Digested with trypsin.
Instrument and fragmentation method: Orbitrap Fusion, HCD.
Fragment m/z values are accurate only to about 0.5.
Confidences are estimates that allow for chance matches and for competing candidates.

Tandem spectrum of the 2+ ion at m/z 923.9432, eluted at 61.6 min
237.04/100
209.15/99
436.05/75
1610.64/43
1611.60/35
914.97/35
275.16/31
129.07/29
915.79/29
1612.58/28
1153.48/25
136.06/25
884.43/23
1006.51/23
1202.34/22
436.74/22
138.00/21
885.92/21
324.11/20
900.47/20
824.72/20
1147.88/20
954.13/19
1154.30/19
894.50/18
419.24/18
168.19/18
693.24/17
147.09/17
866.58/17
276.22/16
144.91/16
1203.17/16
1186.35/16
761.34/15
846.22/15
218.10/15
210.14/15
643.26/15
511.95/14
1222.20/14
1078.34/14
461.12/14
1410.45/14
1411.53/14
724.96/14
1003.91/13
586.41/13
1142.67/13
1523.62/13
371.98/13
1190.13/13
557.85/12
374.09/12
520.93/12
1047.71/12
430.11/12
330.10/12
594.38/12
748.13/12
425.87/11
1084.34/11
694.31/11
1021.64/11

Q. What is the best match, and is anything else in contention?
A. HVSIQEAEEYAESVGAK
Probability: 99%

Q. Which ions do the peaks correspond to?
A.
m/z 147.09: y1
m/z 218.10: y2
m/z 275.16: y3
m/z 374.09: y4
m/z 461.12: y5
m/z 1153.48: y11
m/z 1410.45: y13
m/z 1523.62: y14
m/z 1610.64: y15
m/z 237.04: b2
m/z 324.11: b3
m/z 694.31: b6
m/z 894.50: b8
m/z 1186.35: b10
m/z 129.07: y1-H2O
m/z 643.26: y7-H2O
m/z 419.24: b4-H2O
m/z 209.15: a2
m/z 914.97: p-H2O^2+
m/z 136.06: immonium Y
m/z 1154.30: y11 isotope
m/z 1411.53: y13 isotope
m/z 1611.60: y15 isotope